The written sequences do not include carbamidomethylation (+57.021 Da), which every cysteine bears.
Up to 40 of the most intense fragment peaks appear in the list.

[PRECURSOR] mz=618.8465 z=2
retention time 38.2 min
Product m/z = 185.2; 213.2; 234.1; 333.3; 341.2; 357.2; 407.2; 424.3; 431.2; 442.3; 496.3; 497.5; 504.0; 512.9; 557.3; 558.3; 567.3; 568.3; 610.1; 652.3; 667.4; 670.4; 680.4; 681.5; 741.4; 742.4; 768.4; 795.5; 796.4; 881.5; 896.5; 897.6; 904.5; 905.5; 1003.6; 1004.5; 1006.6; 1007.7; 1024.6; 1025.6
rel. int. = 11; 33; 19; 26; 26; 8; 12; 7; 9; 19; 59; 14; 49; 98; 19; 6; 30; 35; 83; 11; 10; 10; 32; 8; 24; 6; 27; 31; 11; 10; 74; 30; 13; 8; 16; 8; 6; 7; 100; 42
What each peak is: 234.1 [y2 +SK] | 333.3 [y3 +V] | 496.3 [y4 +Y] | 567.3 [y5 +A] | 680.4 [y6 +L] | 795.5 [y7 +D] | 896.5 [y8 +T] | 1024.6 [y9 +Q] | 512.9 [y9 2+] | 213.2 [b2 +LV] | 341.2 [b3 +Q] | 442.3 [b4 +T] | 557.3 [b5 +D] | 670.4 [b6 +L] | 741.4 [b7 +A] | 904.5 [b8 +Y] | 1003.6 [b9 +V] | 1006.6 [y9-H2O] | 424.3 [b4-H2O] | 652.3 [b6-H2O] | 185.2 [a2] | 610.1 [precursor-H2O 2+] | 558.3 [b5 13C] | 681.5 [y6 13C] | 742.4 [b7 13C] | 796.4 [y7 13C] | 897.6 [y8 13C] | 905.5 [b8 13C] | 1004.5 [b9 13C] | 1025.6 [y9 13C]
Proposed sequence: LVQTDLAYVSK
Posterior probability: 99%
Mods: none
Elemental formula: C56H93N13O18
Bonds covered: 8 of 10
From protein: Valine--tRNA ligase (valS, A0A9X5LTV8)
Organism: Cutibacterium granulosum
Measured neutral mass: 1235.678 Da

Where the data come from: The material is from Cutibacterium granulosum DSM 20700. Digested with trypsin. Run on Orbitrap Fusion Lumos, fragmented with CID. The fragment scans are low resolution (about ±0.5 m/z).